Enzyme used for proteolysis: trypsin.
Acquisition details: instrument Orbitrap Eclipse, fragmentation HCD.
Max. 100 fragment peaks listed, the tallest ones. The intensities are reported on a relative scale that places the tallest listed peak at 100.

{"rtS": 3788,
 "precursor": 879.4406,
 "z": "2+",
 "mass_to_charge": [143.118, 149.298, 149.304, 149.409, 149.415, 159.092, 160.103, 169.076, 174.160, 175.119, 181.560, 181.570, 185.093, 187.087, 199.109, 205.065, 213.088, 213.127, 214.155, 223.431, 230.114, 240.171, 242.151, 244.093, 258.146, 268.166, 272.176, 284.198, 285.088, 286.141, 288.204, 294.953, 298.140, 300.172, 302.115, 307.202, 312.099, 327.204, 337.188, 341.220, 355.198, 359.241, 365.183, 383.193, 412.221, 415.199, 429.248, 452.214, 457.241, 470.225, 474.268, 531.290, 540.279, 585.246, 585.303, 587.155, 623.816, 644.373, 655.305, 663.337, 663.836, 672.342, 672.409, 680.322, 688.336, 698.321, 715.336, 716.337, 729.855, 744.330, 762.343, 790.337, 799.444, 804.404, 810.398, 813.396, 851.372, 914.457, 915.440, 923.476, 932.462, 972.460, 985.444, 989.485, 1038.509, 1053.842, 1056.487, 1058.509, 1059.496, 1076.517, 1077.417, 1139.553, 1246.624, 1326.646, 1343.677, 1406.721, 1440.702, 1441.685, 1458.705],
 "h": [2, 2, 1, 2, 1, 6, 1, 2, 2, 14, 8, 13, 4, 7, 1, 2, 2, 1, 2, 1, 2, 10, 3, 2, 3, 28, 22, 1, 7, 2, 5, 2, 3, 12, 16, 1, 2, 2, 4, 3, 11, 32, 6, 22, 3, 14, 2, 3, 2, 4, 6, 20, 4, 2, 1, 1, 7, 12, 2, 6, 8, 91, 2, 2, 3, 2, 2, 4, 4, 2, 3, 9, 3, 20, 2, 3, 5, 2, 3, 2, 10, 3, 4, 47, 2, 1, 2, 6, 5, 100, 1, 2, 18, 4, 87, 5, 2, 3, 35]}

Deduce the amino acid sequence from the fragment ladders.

Precursor neutral mass is 1756.867 Da (m/z 879.4406, charge state 2+).

Start at 19.018 (water plus a proton) and follow the y series from the C-terminus:
y1 175.119: +156.101 = R
y2 288.204: +113.085 = L/I
y3 359.241: +71.037 = A
y4 474.268: +115.027 = D
y5 531.290: +57.022 = G
y6 644.373: +113.083 = L/I
y7 804.404: +160.031 = C(+57.02)
y8 932.462: +128.058 = Q
y9 989.485: +57.023 = G
y10 1076.517: +87.032 = S
y ion 1246.624: +170.107 = possibly A + V, or G + L/I
y ion 1343.677: +97.053 = P
y ion 1458.705: +115.028 = D
From the last y ion to the intact peptide (MH+): 299.17 = possibly L/I + W

The b series is read from the N-terminus and starts from a proton (1.007):
b2 300.172: +299.165 = possibly L/I + W
b3 415.199: +115.027 = D

That gives <gap 299.165>DP<gap 170.107>SGQC(cam)LGDALR; these steps do not settle the rest. Read L as L or I.

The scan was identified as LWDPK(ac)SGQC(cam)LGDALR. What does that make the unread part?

- LW: calculated 299.163, observed 299.165
- K(ac): calculated 170.106, observed 170.107
Total: 1756.857 Da calculated, 1756.867 Da from the precursor.

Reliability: 99%
Peaks accounted for:
* 143.118 = Imm-K(ac)
* 159.092 = Imm-W
* 175.119 = y1+
* 185.093 = DP-CO internal
* 213.088 = DP internal
* 240.171 = PK(ac)-CO internal
* 244.093 = GDA internal
* 258.146 = K(ac)S internal
* 268.166 = PK(ac) internal
* 272.176 = a2+
* 286.141 = LGD internal
* 288.204 = y2+
* 300.172 = b2+
* 302.115 = WD internal
* 337.188 = PK(ac)S-H2O internal
* 355.198 = PK(ac)S internal
* 359.241 = y3+
* 383.193 = DPK(ac) internal
* 412.221 = PK(ac)SG internal
* 415.199 = b3+
* 457.241 = y4-NH3+
* 470.225 = DPK(ac)S internal
* 474.268 = y4+
* 531.290 = y5+
* 540.279 = PK(ac)SGQ internal
* 623.816 = y11++
* 644.373 = y6+
* 663.337 = y12-H2O++
* 663.836 = y12-H2O++ 13C
* 672.342 = y12++
* 729.855 = y13++
* 804.404 = y7+
* 914.457 = y8-H2O+
* 915.440 = y8-NH3+
* 932.462 = y8+
* 972.460 = y9-NH3+
* 989.485 = y9+
* 1058.509 = y10-H2O+
* 1059.496 = y10-NH3+
* 1076.517 = y10+
* 1246.624 = y11+
* 1326.646 = y12-NH3+
* 1343.677 = y12+
* 1440.702 = y13-H2O+
* 1441.685 = y13-NH3+
* 1458.705 = y13+